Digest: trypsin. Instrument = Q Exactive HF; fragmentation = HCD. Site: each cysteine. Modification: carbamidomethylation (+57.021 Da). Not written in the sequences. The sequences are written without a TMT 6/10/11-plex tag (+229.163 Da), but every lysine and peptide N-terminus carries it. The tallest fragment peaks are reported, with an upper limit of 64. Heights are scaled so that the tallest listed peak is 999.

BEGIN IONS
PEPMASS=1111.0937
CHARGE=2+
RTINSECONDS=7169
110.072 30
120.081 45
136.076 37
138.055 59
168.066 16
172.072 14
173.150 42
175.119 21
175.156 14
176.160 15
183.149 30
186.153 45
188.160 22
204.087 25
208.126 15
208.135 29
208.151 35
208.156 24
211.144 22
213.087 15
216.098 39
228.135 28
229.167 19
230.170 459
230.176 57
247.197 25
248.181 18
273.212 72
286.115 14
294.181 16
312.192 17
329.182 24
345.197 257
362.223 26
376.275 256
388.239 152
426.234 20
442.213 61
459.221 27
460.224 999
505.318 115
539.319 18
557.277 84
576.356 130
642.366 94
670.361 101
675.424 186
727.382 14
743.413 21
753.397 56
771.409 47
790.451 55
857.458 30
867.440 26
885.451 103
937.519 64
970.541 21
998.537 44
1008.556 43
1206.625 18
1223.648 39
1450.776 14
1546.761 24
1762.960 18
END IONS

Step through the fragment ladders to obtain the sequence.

Given a precursor m/z of 1111.0937 and a charge of 2+, the neutral mass equals 2220.173 Da.

The y-ion series, read from the C-terminus, with a start of 19.018 (water plus a proton):
y1 376.275: +357.257 = K(+229.16)
y2 505.318: +129.043 = E
y3 576.356: +71.038 = A
y4 675.424: +99.068 = V
y5 790.451: +115.027 = D
y6 937.519: +147.068 = F
y7 1008.556: +71.037 = A
y9 1223.648: +215.092 = maybe N + T, or Q + S; order not shown
y11 1450.776: +227.128 = maybe A + R, or L/I + N, or Q + V; order not shown
Going from the last y ion to the whole peptide (MH+): 770.40 = residues left unassigned

b series, read from the N-terminus, beginning at a proton (1.007):
b1 345.197: +344.190 = D with the terminal +229.16
b2 460.224: +115.027 = D
b3 557.277: +97.053 = P
b4 670.361: +113.084 = L/I
b5 771.409: +101.048 = T
b6 885.451: +114.042 = N
b7 998.537: +113.086 = L/I
b? 1546.761: +548.224 = residues left unassigned

Putting the steps together: DDPLTNL[215.092]AFDVAEK. This is not a full sequence. Leu and Ile weigh the same, so both are written L.

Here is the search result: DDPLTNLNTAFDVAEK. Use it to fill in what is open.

Gap 215.092 -> NT (215.091)
Peptide mass: 2220.168 Da (calculated).

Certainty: 99%
What each peak is:
120.08	F immonium
183.15	PL-CO internal
211.14	PL internal
213.09	DP internal
216.10	TN internal
228.14	NL internal
230.17	whole tag
294.18	PLT-H2O internal
312.19	PLT internal
329.18	LTN internal
345.20	b1
376.28	y1
426.23	PLTN internal
442.21	b2-H2O
460.22	b2
505.32	y2
539.32	PLTNL internal
557.28	b3
576.36	y3
642.37	a4
670.36	b4
675.42	y4
743.41	a5
753.40	b5-H2O
771.41	b5
790.45	y5
857.46	a6
867.44	b6-H2O
885.45	b6
937.52	y6
970.54	a7
998.54	b7
1008.56	y7
1206.63	y9-NH3
1223.65	y9
1450.78	y11
1546.76	b12